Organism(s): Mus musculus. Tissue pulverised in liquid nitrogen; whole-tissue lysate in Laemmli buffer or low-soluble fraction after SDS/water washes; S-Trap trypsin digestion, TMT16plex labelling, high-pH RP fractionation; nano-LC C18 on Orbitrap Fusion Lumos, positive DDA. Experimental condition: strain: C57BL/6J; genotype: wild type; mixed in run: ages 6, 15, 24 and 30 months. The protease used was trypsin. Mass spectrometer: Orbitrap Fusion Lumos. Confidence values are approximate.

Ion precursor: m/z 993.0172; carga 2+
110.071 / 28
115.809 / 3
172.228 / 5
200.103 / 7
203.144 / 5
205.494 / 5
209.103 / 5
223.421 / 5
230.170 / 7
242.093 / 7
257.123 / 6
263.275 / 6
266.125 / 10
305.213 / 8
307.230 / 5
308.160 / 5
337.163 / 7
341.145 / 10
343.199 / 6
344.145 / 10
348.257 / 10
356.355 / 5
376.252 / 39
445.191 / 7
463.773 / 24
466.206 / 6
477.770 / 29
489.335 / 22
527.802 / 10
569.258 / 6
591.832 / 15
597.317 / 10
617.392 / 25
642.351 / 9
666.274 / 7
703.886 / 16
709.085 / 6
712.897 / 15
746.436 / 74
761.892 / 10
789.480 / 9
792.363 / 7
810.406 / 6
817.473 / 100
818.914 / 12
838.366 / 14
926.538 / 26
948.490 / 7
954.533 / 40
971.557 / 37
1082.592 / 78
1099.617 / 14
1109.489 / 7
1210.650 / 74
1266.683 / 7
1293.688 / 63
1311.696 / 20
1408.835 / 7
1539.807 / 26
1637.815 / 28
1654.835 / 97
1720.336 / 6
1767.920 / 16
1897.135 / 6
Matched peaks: 110.071 is H immonium | 200.103 is y2-H2O | 209.103 is internal AH | 257.123 is internal QQ | 266.125 is internal HQ | 305.213 is whole tag | 337.163 is internal AHQ | 343.199 is internal QTL | 344.145 is internal LDD | 348.257 is a1 | 376.252 is b1 | 445.191 is internal TLDD | 466.206 is internal QEAH | 489.335 is b2 | 597.317 is b8-NH3(2+) | 617.392 is b3 | 703.886 is b10-H2O(2+) | 712.897 is b10(2+) | 746.436 is b4 | 761.892 is b11-NH3(2+) | 789.480 is a5 | 817.473 is b5 | 818.914 is b12-H2O(2+) | 926.538 is a6 | 948.490 is b14(2+) | 954.533 is b6 | 1082.592 is b7 | 1210.650 is b8 | 1293.688 is b9-H2O | 1311.696 is b9 | 1539.807 is b11 | 1637.815 is b12-NH3 | 1654.835 is b12 | 1767.920 is b13
Rank 1: [TMTpro]-ALQEAHQQTLDDLQA
Est. probability: 0.99
Molecular formula: C78[13C]7H138N22[15N]2O30
Precursor error: +0.6 ppm
Intensity explained: 76%